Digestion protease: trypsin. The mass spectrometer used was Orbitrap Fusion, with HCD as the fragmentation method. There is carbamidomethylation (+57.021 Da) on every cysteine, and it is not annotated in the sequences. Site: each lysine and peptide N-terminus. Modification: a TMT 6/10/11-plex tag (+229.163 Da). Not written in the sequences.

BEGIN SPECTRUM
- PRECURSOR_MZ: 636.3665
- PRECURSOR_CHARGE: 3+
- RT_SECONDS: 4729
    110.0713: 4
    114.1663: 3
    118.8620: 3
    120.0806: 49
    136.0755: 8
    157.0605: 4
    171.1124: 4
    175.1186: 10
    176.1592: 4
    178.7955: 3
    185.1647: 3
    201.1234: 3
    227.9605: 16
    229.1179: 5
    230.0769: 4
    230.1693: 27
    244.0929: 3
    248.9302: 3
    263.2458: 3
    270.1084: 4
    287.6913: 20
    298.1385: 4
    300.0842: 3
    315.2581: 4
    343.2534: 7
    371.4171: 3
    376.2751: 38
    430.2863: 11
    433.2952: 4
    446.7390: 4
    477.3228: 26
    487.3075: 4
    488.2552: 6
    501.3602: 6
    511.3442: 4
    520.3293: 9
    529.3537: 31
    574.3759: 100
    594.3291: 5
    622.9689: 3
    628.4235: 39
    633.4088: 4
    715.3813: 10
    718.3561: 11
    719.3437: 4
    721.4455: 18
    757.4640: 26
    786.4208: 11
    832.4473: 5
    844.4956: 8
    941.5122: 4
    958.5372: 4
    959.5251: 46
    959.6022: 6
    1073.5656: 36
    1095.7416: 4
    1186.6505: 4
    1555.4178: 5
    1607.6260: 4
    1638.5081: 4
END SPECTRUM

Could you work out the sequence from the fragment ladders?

At charge 3+, a precursor m/z of 636.3665 gives a neutral mass of 1906.078 Da.

y ladder (C-terminus first), start = water + proton (19.018):
y1 376.2751: +357.2573 = K(+229.16)
y2 477.3228: +101.0477 = T
y3 574.3759: +97.0531 = P
y4 721.4455: +147.0696 = F
Difference between MH+ and the last y ion: 1185.64 = a gap, left open

In the b series, reading runs from the N-terminus and begins at a proton (1.007):
b1 343.2534: +342.2461 = L/I with the terminal +229.16
b2 430.2863: +87.0329 = S
b3 529.3537: +99.0674 = V
b4 628.4235: +99.0698 = V
b5 757.4640: +129.0405 = E
b6 844.4956: +87.0316 = S
b7 959.5251: +115.0295 = D
b8 1073.5656: +114.0405 = N
b9 1186.6505: +113.0849 = L/I

Result: LSVVESDNLFPTK, 1906.082 Da (calculated). The masses do not tell L from I, so that choice is not read from the ladders.

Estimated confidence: 0.99
Assignments: 376.2751 is y_1 +K, 477.3228 is y_2 +T, 574.3759 is y_3 +P, 287.6913 is y_3(2+), 721.4455 is y_4 +F, 343.2534 is b_1 +L, 430.2863 is b_2 +S, 529.3537 is b_3 +V, 628.4235 is b_4 +V, 757.4640 is b_5 +E, 844.4956 is b_6 +S, 959.5251 is b_7 +D, 1073.5656 is b_8 +N, 1186.6505 is b_9 +L, 511.3442 is b_3-18, 941.5122 is b_7-18, 315.2581 is a_1, 501.3602 is a_3, 201.1234 is int VE-28, 229.1179 is int VE, 230.0769 is int DN, 120.0806 is imm F, 230.1693 is whole tag